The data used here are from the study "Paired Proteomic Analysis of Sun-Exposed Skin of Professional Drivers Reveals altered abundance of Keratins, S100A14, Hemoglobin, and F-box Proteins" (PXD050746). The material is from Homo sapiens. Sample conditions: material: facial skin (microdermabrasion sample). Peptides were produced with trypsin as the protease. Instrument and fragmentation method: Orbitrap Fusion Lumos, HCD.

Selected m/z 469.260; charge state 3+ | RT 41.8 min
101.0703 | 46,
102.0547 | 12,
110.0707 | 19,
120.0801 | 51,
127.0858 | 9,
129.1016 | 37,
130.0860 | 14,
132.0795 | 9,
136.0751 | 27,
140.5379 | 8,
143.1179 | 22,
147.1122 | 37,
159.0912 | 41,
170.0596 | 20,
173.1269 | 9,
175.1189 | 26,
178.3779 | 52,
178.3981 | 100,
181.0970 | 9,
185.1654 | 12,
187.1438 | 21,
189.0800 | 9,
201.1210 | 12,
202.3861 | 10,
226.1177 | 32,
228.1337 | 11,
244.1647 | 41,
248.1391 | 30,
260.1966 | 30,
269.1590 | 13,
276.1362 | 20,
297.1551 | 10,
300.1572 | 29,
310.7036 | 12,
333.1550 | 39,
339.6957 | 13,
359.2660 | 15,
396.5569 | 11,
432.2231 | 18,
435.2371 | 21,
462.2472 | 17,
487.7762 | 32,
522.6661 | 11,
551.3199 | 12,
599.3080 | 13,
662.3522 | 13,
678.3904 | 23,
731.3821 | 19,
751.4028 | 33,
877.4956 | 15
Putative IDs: {"[Carbamidomethyl]-AFGVPGAAPSHLPK": "low"}
Precursor neutral mass: 1404.758 Da
Fragment matches: 101.0703 is a(1), 110.0707 is imm. H, 120.0801 is imm. F, 129.1016 is y(1)-H2O, 130.0860 is y(1)-NH3, 147.1122 is y(1), 226.1177 is int(PGA), 244.1647 is y(2), 248.1391 is a(2), 276.1362 is b(2), 297.1551 is int(PGAA), 333.1550 is b(3), 339.6957 is y(6)^2, 432.2231 is b(4), 435.2371 is int(PSHL), 487.7762 is y(10)^2, 678.3904 is y(6), 877.4956 is y(9)